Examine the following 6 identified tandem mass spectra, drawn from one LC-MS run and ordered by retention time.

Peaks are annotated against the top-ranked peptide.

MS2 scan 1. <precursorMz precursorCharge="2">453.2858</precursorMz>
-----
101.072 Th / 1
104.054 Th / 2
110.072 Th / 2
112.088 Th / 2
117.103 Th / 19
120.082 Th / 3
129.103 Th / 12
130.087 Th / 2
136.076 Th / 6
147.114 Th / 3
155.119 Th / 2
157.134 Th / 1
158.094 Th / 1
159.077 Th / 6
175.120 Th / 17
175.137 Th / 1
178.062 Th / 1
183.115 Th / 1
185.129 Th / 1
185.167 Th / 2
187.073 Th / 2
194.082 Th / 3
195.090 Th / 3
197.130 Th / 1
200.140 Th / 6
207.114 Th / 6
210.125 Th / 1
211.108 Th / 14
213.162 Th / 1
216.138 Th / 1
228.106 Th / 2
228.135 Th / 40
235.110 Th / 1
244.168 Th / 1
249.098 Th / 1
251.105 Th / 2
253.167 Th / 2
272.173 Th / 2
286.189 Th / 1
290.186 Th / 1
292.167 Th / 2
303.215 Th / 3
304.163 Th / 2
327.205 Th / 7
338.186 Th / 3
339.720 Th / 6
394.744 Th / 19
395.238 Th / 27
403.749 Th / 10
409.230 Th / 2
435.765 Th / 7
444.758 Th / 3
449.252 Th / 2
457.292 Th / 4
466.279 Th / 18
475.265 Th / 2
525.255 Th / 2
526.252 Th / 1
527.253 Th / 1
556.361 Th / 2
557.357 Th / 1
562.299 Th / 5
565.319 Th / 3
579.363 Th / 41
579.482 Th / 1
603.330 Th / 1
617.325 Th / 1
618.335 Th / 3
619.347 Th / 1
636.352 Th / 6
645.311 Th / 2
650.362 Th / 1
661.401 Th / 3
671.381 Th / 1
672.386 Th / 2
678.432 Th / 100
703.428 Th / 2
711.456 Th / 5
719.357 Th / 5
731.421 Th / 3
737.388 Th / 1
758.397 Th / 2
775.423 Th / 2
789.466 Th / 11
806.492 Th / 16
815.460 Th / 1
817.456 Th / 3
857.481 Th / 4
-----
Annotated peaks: 175.120 (y1 +R) | 303.215 (y2 +K) | 466.279 (y3 +Y) | 579.363 (y4 +L) | 290.186 (y4^2) | 678.432 (y5 +V) | 339.720 (y5^2) | 806.492 (y6 +Q) | 403.749 (y6^2) | 228.135 (b2 +VQ) | 327.205 (b3 +V) | 158.094 (y1-NH3) | 286.189 (y2-NH3) | 449.252 (y3-NH3) | 661.401 (y5-NH3) | 789.466 (y6-NH3) | 395.238 (y6-NH3^2) | 210.125 (b2-H2O) | 211.108 (b2-NH3) | 200.140 (a2) | 185.167 (int(VL-CO)) | 213.162 (int(VL)) | 292.167 (int(YK)) | 101.072 (immonium Q) | 112.088 (immonium R-NH3) | 136.076 (immonium Y)
Leading candidate: VQVLYKR
Estimated probability: 99%
Chemical formula: C42H72N12O10
Error: +8.4 ppm
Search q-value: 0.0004
Measured neutral mass: 904.557 Da
Residues whose order the peaks leave open: none

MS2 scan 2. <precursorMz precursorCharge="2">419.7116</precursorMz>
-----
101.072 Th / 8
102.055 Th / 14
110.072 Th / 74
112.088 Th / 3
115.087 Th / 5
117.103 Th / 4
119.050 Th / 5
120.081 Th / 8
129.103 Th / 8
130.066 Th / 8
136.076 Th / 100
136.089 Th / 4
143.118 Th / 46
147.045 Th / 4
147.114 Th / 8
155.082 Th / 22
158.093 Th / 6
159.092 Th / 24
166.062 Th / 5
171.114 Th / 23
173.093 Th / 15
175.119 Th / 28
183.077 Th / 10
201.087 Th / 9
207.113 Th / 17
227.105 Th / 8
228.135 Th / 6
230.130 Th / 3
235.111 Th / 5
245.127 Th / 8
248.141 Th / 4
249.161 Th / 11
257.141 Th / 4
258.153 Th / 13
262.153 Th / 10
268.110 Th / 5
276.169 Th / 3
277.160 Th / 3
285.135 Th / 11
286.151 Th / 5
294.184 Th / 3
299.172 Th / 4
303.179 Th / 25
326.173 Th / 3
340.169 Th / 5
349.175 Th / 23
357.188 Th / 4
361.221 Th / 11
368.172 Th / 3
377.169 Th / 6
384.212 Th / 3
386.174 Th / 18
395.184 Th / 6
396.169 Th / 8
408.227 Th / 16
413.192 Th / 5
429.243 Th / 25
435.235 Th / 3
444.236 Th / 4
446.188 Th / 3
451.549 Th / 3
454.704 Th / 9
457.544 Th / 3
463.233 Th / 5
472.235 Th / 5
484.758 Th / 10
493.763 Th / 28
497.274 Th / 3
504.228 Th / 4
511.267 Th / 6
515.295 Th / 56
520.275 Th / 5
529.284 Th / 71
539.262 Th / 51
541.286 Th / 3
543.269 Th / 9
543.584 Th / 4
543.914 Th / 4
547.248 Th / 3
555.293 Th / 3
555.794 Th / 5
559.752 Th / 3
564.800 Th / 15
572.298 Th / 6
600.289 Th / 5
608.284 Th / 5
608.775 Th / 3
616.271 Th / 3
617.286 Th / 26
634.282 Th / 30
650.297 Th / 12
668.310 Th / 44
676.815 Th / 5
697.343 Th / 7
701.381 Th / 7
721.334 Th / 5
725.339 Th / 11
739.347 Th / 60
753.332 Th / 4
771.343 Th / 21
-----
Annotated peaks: 147.114 (y1 +K) | 294.184 (y2 +F) | 408.227 (y4 +GG) | 539.262 (y5 +M) | 668.310 (y6 +E) | 739.347 (y7 +A) | 171.114 (b2 +VA) | 129.103 (y1-H2O) | 277.160 (y2-NH3) | 650.297 (y6-H2O) | 721.334 (y7-H2O) | 413.192 (b4-H2O) | 143.118 (a2) | 102.055 (immonium E) | 120.081 (immonium F)
Leading candidate: VAEMGGFK
Estimated probability: 99%
Chemical formula: C37H59N9O11S
Error: +3.8 ppm
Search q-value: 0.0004
Measured neutral mass: 837.409 Da
Residues whose order the peaks leave open: none
Likely also present: IYAVQFHPEVHHSEDGAR (5+), giving 175.119 (y1) | 303.179 (y3) | 547.248 (y5) | 634.282 (y6) | 771.343 (y7)

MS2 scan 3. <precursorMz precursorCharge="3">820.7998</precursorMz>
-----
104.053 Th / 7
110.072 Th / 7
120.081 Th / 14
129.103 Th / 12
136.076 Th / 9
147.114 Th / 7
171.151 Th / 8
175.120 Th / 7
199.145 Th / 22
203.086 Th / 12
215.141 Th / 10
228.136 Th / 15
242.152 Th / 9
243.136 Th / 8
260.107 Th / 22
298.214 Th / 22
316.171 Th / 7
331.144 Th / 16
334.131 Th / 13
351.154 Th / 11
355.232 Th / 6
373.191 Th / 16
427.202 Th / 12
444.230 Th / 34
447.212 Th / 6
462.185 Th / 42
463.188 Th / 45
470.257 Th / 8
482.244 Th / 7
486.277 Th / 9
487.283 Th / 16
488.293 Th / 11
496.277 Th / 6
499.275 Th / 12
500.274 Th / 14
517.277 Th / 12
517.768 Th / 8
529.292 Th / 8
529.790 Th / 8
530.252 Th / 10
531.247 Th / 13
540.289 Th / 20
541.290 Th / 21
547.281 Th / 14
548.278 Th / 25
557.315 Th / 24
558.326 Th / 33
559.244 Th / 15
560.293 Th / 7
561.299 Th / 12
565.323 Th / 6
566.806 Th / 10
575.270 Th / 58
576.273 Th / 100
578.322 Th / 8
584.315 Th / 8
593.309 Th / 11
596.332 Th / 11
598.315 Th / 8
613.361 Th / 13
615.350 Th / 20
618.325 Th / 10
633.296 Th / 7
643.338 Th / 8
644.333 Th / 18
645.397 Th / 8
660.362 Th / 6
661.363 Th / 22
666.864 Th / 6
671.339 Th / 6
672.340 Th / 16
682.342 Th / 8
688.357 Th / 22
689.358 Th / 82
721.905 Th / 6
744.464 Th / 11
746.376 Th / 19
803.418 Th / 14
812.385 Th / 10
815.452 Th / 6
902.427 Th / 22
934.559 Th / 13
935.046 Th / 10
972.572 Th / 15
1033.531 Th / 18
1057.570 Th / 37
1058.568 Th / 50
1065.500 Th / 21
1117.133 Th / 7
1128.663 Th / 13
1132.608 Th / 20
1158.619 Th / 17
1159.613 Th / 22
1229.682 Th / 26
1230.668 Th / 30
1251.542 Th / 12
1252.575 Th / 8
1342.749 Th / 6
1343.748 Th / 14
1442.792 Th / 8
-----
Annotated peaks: 147.114 (y1 +K) | 645.397 (y5) | 744.464 (y6 +V) | 972.572 (y8 +DI) | 1128.663 (y10 +GV) | 1117.133 (y20^2) | 228.136 (b2 +VQ) | 593.309 (b5 +VEH) | 1033.531 (b9) | 517.277 (b9^2) | 1132.608 (b10 +V) | 566.806 (b10^2) | 666.864 (b12^2 +VT) | 129.103 (y1-H2O) | 500.274 (y4-NH3) | 110.072 (immonium H)
Leading candidate: VQVEHPITEVVTGVDIVKEQIK
Estimated probability: 90%
Chemical formula: C110H186N28O35
Error: +5.7 ppm
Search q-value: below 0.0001
Measured neutral mass: 2459.378 Da
Residues whose order the peaks leave open: V1-Q2, V3-H5, P6-E9, V11-T12, G13-V14, D15-I16, K18-I21

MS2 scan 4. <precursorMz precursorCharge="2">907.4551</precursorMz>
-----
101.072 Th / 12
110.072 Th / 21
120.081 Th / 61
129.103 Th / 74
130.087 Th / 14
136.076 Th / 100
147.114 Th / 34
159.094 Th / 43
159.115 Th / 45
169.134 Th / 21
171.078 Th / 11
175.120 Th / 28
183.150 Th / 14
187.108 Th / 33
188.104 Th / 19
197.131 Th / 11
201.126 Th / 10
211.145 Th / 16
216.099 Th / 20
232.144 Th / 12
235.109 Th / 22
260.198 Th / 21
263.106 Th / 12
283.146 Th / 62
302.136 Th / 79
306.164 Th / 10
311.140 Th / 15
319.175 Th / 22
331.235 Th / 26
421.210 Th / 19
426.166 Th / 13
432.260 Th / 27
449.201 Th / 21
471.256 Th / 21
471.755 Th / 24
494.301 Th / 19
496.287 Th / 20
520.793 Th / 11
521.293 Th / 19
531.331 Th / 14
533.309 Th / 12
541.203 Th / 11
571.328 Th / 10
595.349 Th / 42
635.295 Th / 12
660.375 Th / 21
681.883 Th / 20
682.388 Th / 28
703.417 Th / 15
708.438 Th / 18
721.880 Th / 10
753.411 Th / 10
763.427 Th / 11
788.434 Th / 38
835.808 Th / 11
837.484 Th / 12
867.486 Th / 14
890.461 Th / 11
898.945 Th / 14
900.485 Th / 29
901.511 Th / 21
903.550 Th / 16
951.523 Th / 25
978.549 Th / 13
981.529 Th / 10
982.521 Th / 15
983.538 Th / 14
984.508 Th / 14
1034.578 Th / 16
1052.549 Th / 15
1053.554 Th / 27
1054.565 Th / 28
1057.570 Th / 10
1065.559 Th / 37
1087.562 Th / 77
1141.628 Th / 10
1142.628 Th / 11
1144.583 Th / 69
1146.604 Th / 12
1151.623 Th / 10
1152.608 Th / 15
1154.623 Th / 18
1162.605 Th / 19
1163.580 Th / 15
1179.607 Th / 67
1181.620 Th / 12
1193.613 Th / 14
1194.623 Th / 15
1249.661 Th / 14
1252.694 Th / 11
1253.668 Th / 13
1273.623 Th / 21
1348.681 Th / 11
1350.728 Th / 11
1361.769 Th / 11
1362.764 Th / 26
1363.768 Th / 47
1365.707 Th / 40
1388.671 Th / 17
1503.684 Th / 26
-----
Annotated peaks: 147.114 (y1 +K) | 260.198 (y2 +L) | 331.235 (y3 +A) | 494.301 (y4 +Y) | 595.349 (y5 +T) | 708.438 (y6 +I) | 837.484 (y7 +E) | 951.523 (y8 +N) | 1065.559 (y9 +N) | 1179.607 (y10 +N) | 187.108 (b2 +SV) | 302.136 (b3 +D) | 449.201 (b4 +F) | 635.295 (b5 +W) | 129.103 (y1-H2O) | 130.087 (y1-NH3) | 159.115 (a2) | 421.210 (a4) | 898.945 (precursor-NH3^2) | 120.081 (immonium F) | 136.076 (immonium Y) | 159.094 (immonium W)
Leading candidate: SVDFWNNNEITYALK
Estimated probability: 90%
Chemical formula: C83H120N20O26
Error: +15.1 ppm
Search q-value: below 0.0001
Measured neutral mass: 1812.896 Da
Residues whose order the peaks leave open: S1-V2

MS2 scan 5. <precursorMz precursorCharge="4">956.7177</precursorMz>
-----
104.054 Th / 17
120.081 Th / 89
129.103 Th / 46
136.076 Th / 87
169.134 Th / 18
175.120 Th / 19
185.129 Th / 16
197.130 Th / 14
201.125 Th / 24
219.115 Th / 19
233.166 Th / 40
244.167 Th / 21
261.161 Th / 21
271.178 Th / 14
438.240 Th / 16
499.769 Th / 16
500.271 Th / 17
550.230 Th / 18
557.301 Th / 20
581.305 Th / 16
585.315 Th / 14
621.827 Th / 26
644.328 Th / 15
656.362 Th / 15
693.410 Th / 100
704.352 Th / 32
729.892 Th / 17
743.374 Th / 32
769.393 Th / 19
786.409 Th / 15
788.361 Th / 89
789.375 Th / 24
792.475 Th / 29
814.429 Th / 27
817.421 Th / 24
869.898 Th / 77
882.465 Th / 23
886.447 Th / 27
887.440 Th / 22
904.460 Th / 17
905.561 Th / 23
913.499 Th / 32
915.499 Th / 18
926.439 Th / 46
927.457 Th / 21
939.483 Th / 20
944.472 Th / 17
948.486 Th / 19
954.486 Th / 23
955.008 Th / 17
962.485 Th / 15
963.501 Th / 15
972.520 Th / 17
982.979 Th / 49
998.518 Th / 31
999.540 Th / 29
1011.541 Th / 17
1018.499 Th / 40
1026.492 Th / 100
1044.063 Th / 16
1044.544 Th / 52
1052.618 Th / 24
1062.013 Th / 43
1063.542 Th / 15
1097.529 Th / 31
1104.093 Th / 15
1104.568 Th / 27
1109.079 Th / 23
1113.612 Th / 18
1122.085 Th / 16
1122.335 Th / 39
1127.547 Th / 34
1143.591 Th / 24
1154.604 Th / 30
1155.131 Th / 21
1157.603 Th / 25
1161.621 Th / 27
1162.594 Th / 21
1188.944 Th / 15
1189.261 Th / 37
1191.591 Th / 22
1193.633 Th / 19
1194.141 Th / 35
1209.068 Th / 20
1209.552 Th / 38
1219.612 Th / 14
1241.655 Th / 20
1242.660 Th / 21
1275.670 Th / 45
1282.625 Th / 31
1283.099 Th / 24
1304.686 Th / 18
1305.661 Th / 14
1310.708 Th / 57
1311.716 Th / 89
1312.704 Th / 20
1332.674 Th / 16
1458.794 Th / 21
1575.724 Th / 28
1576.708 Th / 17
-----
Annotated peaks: 175.120 (y1 +R) | 743.374 (y6) | 1026.492 (y9 +PGE) | 1097.529 (y10 +A) | 1575.724 (y14) | 788.361 (y14^2) | 869.898 (y15^2 +Y) | 926.439 (y16^2 +L) | 982.979 (y17^2 +L) | 1018.499 (y18^2 +A) | 1062.013 (y19^2 +S) | 1209.068 (y21^2 +YM) | 219.115 (b2 +FA) | 817.421 (b9) | 904.460 (b10 +S) | 886.447 (b10-H2O) | 887.440 (b10-NH3) | 999.540 (b11-H2O) | 1143.591 (b13-H2O) | 1242.660 (b14-H2O) | 550.230 (int(PEDHA)) | 104.054 (immonium M) | 120.081 (immonium F) | 136.076 (immonium Y)
Leading candidate: FAASAANALSIGSVFYMSALLYPEDHAPGEPNDLER
Estimated probability: 90%
Chemical formula: C171H255N43O55S
Error: +5.7 ppm
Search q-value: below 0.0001
Measured neutral mass: 3822.842 Da
Residues whose order the peaks leave open: F1-A2, A3-L9, I11-F15, Y16-M17, P23-H26, P28-E30, P31-E35

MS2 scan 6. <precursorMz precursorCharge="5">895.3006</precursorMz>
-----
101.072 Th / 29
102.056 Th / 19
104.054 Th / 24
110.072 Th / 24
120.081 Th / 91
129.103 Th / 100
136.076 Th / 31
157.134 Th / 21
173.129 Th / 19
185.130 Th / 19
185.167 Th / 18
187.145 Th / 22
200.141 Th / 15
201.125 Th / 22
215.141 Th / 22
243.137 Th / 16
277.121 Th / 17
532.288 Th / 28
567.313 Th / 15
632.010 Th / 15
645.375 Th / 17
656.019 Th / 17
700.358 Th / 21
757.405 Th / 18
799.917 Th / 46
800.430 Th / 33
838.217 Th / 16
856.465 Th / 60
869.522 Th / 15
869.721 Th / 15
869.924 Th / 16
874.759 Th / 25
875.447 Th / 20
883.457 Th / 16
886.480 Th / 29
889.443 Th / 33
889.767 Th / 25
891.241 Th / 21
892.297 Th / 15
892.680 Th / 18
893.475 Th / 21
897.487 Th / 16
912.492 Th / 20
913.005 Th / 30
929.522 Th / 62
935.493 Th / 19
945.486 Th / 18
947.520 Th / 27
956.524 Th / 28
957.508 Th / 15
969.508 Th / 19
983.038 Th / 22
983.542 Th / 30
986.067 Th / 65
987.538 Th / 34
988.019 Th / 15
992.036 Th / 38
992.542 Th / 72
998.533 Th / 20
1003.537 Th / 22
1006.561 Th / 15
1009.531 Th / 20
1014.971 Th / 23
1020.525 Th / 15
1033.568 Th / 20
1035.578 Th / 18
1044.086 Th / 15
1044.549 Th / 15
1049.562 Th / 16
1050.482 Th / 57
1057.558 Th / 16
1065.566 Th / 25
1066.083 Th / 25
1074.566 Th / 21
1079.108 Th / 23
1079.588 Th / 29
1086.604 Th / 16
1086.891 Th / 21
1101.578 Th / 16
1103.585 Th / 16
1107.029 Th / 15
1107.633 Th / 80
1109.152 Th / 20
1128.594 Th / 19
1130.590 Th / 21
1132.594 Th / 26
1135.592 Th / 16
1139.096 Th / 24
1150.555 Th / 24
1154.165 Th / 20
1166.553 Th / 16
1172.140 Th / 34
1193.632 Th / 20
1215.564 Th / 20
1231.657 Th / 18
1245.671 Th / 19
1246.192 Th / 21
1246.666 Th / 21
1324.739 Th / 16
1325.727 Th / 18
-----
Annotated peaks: 929.522 (y15^2) | 986.067 (y16^2 +L) | 1035.578 (y17^2 +V) | 1079.108 (y18^2 +S) | 1107.633 (y19^2 +G) | 1172.140 (y20^2 +E) | 1245.671 (y21^2 +F) | 1324.739 (y23^2 +SA) | 200.141 (b2 +AK) | 799.917 (b14^2) | 856.465 (b15^2 +L) | 913.005 (b16^2 +L) | 956.524 (b17^2 +S) | 992.036 (b18^2 +A) | 1065.566 (b19^2 +F) | 1020.525 (b28^3) | 129.103 (y1-H2O) | 947.520 (b17-H2O^2) | 983.038 (b18-H2O^2) | 983.542 (b18-NH3^2) | 101.072 (immonium Q) | 102.056 (immonium E) | 110.072 (immonium H) | 120.081 (immonium F) | 136.076 (immonium Y) | 992.542 (b18^2 M+1)
Leading candidate: AKPETGELNRFQLNLLSAFEGSVLSLDEIEKLYIEHKLK
Estimated probability: 90%
Chemical formula: C203H327N51O62
Error: +14.8 ppm
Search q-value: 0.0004
Measured neutral mass: 4471.467 Da
Residues whose order the peaks leave open: A1-K2, P3-N14, S25-E28, I29-K39

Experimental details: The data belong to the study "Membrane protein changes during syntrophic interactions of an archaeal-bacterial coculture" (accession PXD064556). Organisms in this study: Nitratidesulfovibrio vulgaris str. Hildenborough and Methanococcus maripaludis S2. Sample conditions: material: whole cells; medium: CCMA medium, anaerobic, 37 °C; time: stationary phase. Digestion enzyme: trypsin. Instrument: Orbitrap Exploris 480, HCD.